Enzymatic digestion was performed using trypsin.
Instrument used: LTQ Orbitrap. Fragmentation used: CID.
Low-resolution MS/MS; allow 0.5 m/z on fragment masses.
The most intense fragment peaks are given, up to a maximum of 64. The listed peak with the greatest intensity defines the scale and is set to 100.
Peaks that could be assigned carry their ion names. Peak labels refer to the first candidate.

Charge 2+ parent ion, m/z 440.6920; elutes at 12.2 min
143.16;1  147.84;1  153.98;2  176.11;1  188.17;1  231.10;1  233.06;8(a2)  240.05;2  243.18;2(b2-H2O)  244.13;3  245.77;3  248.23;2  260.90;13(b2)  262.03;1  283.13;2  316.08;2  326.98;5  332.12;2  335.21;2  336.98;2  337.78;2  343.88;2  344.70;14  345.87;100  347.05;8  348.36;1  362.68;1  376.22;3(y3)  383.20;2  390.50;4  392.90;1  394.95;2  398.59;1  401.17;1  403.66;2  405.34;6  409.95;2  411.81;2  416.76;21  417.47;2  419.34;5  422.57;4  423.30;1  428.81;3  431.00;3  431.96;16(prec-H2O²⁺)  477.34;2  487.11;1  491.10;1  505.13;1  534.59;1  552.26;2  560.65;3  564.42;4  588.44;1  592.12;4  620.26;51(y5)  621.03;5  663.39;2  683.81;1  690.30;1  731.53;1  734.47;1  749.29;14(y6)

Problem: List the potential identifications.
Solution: MEDETQK
Match probability: 0.98
Alternative assignments: none in contention

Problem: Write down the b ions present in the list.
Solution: b2.

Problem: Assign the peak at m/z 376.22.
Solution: For m/z 376.22, the assignment is y3: the last 3 residues (TQK), charge 1+.

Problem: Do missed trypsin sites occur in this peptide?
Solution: No site was missed.

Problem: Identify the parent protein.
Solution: Phosphatidylinositol transfer protein beta isoform (PITPNB, P48739), residues 246 to 252.